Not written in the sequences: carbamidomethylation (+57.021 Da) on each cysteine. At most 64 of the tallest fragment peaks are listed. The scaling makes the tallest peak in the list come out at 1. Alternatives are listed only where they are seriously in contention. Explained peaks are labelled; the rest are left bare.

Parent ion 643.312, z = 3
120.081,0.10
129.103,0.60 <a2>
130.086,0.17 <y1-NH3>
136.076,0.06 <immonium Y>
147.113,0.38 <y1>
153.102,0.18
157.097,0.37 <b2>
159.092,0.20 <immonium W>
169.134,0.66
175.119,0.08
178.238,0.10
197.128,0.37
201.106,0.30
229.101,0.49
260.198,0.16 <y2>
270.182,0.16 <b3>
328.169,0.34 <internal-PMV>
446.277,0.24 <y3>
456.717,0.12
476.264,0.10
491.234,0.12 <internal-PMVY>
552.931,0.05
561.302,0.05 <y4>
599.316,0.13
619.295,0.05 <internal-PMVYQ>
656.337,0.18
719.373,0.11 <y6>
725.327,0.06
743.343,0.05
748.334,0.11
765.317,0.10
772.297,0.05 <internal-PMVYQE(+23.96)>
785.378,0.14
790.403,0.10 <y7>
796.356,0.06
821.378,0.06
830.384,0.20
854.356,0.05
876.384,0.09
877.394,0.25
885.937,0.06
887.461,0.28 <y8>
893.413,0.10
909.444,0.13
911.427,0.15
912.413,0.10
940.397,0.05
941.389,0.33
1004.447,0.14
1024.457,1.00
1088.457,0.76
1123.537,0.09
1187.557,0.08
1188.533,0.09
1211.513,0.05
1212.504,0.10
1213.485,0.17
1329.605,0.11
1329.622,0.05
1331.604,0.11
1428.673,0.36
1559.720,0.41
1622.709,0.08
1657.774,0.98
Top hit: GVLPMVYQEPAASDWLK plus an aluminium ion in place of three protons (+23.958 Da), site not determined [probable]
Source protein: Pyruvate kinase (LOC113500423, A0A7E5W8P4)
Residues: 473-489

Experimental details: Species in the dataset: Spodoptera frugiperda and Trichoplusia ni. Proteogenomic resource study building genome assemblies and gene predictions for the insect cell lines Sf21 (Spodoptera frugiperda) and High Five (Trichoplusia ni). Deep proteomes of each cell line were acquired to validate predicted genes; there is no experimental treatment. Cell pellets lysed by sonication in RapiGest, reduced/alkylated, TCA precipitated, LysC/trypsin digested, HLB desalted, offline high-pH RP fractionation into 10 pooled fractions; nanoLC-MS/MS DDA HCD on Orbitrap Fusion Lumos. Sample conditions: strain: High Five; material: cells; extract: tryptic peptides, high pH reversed-phase prefractionated; method: MaxQuant Andromeda peak list, HCD FTMS. Proteins were cut into peptides with trypsin. Fragments with a clear isotope pattern were recalculated as singly charged ions.